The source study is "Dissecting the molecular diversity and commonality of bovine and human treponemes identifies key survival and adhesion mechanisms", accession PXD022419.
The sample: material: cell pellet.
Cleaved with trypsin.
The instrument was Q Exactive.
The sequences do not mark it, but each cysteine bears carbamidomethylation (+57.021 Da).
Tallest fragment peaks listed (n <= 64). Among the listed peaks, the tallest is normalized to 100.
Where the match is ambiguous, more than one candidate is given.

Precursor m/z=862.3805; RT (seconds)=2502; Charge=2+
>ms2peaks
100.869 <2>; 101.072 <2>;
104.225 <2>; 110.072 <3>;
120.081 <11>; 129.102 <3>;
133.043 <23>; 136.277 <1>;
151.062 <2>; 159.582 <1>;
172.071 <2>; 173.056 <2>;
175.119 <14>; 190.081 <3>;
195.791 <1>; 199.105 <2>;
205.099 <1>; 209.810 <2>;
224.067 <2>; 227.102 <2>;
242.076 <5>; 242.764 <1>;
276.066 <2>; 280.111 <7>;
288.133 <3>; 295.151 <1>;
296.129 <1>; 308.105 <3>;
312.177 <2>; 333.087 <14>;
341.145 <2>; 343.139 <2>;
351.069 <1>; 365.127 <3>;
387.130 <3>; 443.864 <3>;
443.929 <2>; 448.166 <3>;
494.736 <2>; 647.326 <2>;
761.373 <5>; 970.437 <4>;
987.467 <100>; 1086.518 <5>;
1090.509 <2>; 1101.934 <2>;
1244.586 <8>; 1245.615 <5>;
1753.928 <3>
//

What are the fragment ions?
y1 +R at 175.119, y2 +H at 312.177, y5 +SFT at 647.326, y6 +N at 761.373, y8 +PE at 987.467, y9 +V at 1086.518, y11 +GT at 1244.586, b2 +GD at 173.056, b3 +C at 333.087, y2-NH3 at 295.151, y8-NH3 at 970.437, int. FG at 205.099, int. PE at 227.102, int. DC at 276.066, int. CF-CO at 280.111, int. CF at 308.105, int. PEN at 341.145, int. CFG at 365.127, H immonium at 110.072, F immonium at 120.081, C(cam) immonium at 133.043

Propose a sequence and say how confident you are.
GDCFGTVPENSFTHR
How sure: 99%

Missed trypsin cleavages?
There are none.

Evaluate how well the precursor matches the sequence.
theoretical_mz=862.3783; error=+2.6 ppm.